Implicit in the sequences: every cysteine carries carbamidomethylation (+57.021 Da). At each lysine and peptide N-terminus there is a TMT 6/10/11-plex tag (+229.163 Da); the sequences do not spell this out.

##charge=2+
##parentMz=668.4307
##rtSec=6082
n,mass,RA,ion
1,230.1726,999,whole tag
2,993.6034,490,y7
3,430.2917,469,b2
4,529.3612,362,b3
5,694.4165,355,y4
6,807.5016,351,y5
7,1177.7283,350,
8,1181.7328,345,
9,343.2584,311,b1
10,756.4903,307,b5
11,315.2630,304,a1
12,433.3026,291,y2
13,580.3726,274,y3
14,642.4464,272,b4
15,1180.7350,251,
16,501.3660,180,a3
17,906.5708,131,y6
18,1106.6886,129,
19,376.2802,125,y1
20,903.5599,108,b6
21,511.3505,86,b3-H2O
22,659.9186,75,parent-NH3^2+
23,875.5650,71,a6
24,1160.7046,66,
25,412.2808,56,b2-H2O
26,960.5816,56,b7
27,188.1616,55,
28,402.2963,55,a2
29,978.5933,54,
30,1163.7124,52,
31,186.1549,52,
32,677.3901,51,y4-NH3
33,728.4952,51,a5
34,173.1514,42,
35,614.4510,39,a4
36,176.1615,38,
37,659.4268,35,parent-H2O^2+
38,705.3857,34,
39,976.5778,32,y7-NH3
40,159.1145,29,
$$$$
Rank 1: ISVLNFGK
Assignment confidence: 99%
Alternative assignments: none close
Mods: only the fixed ones; Share of listed intensity explained: 80%; Bonds covered: 7 of 7; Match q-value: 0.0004; Neutral mass: 1334.847 Da; Order not shown by the fragments: none

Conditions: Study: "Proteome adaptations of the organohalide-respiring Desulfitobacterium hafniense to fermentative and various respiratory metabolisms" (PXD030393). Sample: Desulfitobacterium hafniense DCB-2. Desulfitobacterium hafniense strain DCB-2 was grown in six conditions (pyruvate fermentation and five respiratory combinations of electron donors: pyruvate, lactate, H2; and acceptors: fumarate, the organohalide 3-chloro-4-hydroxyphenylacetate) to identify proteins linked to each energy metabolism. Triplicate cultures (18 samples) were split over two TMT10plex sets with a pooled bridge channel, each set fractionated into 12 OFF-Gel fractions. Conditions of this sample: strain: DCB-2; material: cells; extract: OFF-Gel peptide fraction; fraction: 12. Peptides were generated by digestion with trypsin. Tandem mass spectra were obtained on Orbitrap Fusion Lumos by means of HCD fragmentation.